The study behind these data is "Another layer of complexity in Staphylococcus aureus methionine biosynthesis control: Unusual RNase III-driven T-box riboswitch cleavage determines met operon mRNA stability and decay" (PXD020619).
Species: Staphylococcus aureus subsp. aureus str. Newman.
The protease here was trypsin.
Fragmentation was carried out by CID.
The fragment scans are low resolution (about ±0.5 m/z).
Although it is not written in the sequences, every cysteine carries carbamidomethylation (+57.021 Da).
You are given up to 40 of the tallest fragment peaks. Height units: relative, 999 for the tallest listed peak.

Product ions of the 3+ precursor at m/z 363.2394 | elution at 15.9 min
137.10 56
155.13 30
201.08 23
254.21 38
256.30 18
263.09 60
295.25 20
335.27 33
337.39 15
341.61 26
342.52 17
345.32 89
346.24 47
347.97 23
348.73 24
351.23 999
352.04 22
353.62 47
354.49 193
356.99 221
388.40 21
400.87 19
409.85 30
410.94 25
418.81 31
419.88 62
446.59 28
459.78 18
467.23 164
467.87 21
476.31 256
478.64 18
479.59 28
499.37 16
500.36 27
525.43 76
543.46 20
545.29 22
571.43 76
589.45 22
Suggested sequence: K(+8)LALEHK(+8)PK(+8), very likely, 95%
Molecular formula: C31[13C]18H86N8[15N]6O12
Species: Staphylococcus aureus
Neutral mass: 1086.696 Da
Fragment assignments: [(155.13, "y1+"), (388.40, "y3+"), (418.81, "b7++"), (419.88, "y7++"), (467.23, "b8++ or y8-H2O++"), (476.31, "y8++"), (525.43, "y4+")]